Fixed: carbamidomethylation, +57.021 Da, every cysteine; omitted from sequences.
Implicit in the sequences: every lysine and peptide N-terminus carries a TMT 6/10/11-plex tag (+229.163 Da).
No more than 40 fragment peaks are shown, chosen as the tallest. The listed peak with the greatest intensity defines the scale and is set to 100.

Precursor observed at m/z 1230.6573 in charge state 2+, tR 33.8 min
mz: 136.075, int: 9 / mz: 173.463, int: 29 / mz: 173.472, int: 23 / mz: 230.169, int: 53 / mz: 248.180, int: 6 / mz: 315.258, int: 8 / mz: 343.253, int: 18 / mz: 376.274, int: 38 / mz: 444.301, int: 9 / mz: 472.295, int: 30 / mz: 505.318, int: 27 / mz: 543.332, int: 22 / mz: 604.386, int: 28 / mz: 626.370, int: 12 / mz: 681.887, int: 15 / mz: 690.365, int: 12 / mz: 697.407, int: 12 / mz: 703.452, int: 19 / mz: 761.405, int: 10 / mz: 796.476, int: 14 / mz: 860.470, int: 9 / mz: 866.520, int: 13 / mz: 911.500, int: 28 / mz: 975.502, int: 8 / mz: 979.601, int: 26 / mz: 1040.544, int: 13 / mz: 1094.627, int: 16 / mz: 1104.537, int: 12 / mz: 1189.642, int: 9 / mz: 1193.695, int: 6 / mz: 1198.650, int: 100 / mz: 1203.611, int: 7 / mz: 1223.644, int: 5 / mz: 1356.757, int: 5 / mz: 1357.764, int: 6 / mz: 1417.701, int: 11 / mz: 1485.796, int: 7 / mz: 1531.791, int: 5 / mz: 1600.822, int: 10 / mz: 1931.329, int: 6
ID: LEAM(ox)AVDEYVDLYVVEK
ID confidence: 0.90
Mods: oxidation on M4 | Calculated mass: 2459.2911 Da | Precursor error: +3.6 ppm | Explained intensity: 86% | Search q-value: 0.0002 | From protein: 2-methylcitrate dehydratase-like protein (CTHT_0013170, G0S1D1) | Organism: Chaetomium thermophilum | Order not shown by the fragments: none
Assignments: 1198.650 precursor-CH4SO++, 230.169 whole tag, 376.274 y1, 472.295 b2, 604.386 y3, 911.500 b7-CH4SO, 505.318 y2, 979.601 y6, 543.332 b3, 703.452 y4, 343.253 b1, 1094.627 y7, 796.476 b6-CH4SO, 1040.544 b8-CH4SO, 866.520 y5, 690.365 b4, 626.370 b4-CH4SO, 697.407 b5-CH4SO, 1104.537 b8, 1417.701 b11-CH4SO, 1600.822 y11, 761.405 b5, 444.301 a2, 136.075 imm Y, 860.470 b6, 315.258 a1, 975.502 b7, 1203.611 b9-CH4SO, 1485.796 y10, 1193.695 y8, 1357.764 y9 isotope, 1356.757 y9

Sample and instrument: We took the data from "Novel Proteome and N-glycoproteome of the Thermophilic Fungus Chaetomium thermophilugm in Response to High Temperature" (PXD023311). Organism(s): Thermochaetoides thermophila. The sample: strain: CGMCC 3.17990; material: mycelium; medium: CCM medium; time: 3 days growth; temperature: 30, 50 and 55 °C mixed in one TMT set; fraction: 9. The protease used was trypsin. The mass spectrometer used was Q Exactive Plus, with HCD as the fragmentation method.